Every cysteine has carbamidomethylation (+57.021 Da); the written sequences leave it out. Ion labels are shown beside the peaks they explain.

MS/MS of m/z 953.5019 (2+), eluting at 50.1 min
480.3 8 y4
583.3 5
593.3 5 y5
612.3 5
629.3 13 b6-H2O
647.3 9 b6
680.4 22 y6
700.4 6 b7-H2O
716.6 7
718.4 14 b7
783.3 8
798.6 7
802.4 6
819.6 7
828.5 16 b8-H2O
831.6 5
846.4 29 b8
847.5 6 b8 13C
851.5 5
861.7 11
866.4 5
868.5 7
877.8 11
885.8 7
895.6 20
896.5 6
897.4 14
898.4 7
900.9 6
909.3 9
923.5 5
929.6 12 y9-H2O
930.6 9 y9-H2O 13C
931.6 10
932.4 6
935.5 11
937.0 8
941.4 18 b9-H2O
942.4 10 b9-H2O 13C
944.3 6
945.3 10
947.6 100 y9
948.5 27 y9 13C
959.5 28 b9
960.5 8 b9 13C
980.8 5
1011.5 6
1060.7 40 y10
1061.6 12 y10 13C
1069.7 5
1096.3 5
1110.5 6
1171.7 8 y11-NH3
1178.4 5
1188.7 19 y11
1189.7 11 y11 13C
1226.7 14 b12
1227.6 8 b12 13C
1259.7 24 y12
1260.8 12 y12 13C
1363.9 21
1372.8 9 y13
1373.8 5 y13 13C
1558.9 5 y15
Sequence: SM[Oxidation]LGELAQIPGLSLDFAK (very high)
Mods: oxidation on M2 | Chemical formula: C85H140N20O27S | Theoretical neutral mass: 1904.9918 Da | Mass error: -1.3 ppm | Cleavages seen: 9 of 17 | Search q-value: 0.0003

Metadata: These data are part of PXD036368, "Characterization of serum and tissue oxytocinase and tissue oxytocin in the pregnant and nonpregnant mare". Organism(s): Equus caballus. Peptides were produced with trypsin as the protease. MS/MS acquired on Orbitrap Fusion. Expect fragment mass errors of up to 0.5 m/z.